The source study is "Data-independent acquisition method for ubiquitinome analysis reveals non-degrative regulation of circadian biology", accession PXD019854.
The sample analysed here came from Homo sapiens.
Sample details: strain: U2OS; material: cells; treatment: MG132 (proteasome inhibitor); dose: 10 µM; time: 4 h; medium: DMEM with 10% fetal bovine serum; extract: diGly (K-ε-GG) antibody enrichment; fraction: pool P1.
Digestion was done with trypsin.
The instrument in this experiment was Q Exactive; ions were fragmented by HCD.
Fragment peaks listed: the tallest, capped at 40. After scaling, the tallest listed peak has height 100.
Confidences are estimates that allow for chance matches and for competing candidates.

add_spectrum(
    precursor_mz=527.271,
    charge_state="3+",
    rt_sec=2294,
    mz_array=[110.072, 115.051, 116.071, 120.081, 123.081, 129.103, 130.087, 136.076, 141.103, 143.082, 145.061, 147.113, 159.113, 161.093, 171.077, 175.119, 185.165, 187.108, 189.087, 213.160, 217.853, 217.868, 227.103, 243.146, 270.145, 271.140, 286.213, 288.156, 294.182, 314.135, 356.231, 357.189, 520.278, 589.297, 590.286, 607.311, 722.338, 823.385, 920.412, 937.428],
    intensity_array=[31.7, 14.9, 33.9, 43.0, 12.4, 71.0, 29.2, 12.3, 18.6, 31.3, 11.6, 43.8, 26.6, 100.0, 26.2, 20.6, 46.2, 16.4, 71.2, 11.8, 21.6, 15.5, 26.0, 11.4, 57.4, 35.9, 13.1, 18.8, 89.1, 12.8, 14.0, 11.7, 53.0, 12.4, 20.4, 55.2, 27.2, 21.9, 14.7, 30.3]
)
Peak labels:
  147.113 y1 +K
  294.182 y2 +F
  520.278 y4 +PE
  607.311 y5 +S
  722.338 y6 +D
  823.385 y7 +T
  937.428 y8 +N
  590.286 y9^2 +K[GG]
  189.087 b2 +TS
  288.156 b3 +V
  129.103 y1-H2O
  130.087 y1-NH3
  589.297 y5-H2O
  171.077 b2-H2O
  270.145 b3-H2O
  161.093 a2
  159.113 SV-CO internal
  185.165 VI-CO internal
  187.108 SV internal
  213.160 VI internal
  227.103 PE internal
  314.135 SPE internal
  356.231 IK[GG] internal
  357.189 K[GG]N internal
  120.081 F immonium
Peptide call: TSVIK[GG]NTDSPEFK (99%)
PTMs: a diglycine remnant of ubiquitin on K5; Molecular formula: C68H110N18O25; Share of listed intensity explained: 76%; Residues the ladder does not order: T1-S2, P10-E11